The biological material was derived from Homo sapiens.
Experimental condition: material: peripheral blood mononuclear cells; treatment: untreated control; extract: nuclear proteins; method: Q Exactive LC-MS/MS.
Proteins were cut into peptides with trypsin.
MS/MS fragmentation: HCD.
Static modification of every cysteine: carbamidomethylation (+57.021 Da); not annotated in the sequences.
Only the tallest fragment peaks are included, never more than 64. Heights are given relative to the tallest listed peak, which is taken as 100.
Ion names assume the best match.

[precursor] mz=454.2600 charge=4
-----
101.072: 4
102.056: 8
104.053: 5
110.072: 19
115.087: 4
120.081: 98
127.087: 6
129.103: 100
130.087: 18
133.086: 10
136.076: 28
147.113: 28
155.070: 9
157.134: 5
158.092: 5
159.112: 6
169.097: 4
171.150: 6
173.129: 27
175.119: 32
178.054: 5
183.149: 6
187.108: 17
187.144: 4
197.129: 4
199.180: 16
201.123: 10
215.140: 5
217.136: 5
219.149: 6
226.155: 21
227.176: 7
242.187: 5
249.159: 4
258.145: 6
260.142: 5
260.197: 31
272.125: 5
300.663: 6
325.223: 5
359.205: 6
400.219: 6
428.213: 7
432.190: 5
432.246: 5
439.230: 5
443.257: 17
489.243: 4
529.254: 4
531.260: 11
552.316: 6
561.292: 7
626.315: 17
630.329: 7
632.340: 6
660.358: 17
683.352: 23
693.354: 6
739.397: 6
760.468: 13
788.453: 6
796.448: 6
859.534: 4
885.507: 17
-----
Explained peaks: [(102.056, "imm(E)"), (104.053, "imm(M)"), (129.103, "y1-H2O"), (130.087, "y1-NH3"), (147.113, "y1"), (242.187, "y2-H2O"), (260.142, "b2"), (260.197, "y2"), (272.125, "int. GDV"), (325.223, "int. PKV"), (400.219, "int. KGDV"), (432.190, "b4"), (432.246, "y4"), (443.257, "y8++"), (531.260, "b5"), (561.292, "y5"), (626.315, "int. PKVEGD"), (630.329, "b6"), (660.358, "y6"), (788.453, "y7"), (885.507, "y8")]
Best match: MKGDVVVSLPKVEGDLK, confident, 99%
PTMs: none
Calculated monoisotopic mass: 1813.0019 Da
Explained intensity: 40%
Protein match: Neuroblast differentiation-associated protein AHNAK (AHNAK, Q09666)
Position in protein: 3685-3701
Observed mass: 1813.011 Da